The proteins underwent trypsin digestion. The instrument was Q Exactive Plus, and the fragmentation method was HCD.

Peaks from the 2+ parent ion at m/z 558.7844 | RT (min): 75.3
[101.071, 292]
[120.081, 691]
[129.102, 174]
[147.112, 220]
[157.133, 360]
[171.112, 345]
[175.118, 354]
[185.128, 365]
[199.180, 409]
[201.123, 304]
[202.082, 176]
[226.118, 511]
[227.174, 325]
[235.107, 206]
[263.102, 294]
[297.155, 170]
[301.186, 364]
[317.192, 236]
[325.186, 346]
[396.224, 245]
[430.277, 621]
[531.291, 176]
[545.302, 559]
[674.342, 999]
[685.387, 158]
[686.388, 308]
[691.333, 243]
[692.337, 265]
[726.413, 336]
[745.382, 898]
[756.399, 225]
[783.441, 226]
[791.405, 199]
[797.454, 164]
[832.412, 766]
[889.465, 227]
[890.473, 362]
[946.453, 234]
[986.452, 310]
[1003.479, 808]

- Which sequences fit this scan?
  LGNSAEDLAAR
Confidence in the match: 0.99

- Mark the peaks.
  {"internal LA-CO": 157.133, "b2": 171.112, "y1": 175.118, "internal LA": 185.128, "internal NS": 202.082, "y3": 317.192, "y4": 430.277, "y5": 545.302, "y6": 674.342, "y7": 745.382, "y8": 832.412, "y9": 946.453, "y10-NH3": 986.452, "y10": 1003.479}

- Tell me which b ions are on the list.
  b2.

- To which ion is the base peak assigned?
  m/z: 674.342 | Ion: y6 | Description: the last 6 residues (EDLAAR), charge 1+

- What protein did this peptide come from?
  Putative beta-barrel assembly-enhancing protease (VC_2164, Q9KQ40), residues 422 to 432.